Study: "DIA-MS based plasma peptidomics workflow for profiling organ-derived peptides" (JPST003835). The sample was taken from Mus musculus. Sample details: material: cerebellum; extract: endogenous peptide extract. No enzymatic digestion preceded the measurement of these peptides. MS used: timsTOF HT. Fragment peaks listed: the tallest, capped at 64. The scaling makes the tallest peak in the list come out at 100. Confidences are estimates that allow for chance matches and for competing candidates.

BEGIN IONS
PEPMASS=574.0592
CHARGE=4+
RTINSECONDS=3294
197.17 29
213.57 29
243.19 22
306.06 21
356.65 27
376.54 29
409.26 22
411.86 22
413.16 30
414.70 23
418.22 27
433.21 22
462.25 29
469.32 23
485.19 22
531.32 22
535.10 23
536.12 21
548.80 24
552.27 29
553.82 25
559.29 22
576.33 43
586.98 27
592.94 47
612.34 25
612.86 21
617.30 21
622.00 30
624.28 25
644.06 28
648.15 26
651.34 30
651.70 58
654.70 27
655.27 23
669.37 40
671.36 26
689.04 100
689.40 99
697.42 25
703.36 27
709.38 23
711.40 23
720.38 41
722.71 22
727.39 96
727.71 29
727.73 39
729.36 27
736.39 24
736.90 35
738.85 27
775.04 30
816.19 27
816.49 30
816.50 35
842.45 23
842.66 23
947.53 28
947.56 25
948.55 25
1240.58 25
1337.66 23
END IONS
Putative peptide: LDLAGRDLTDYLMKILTERG
Confidence: probable, 90%
Mods: none | Mass error: -3.1 ppm
Annotated peaks:
612.34 → y10^2+
617.30 → b11^2+
651.34 → y17^3+
671.36 → y6-NH3
689.04 → y18^3+
720.38 → y12^2+
727.39 → y19^3+
816.50 → y7
947.53 → y8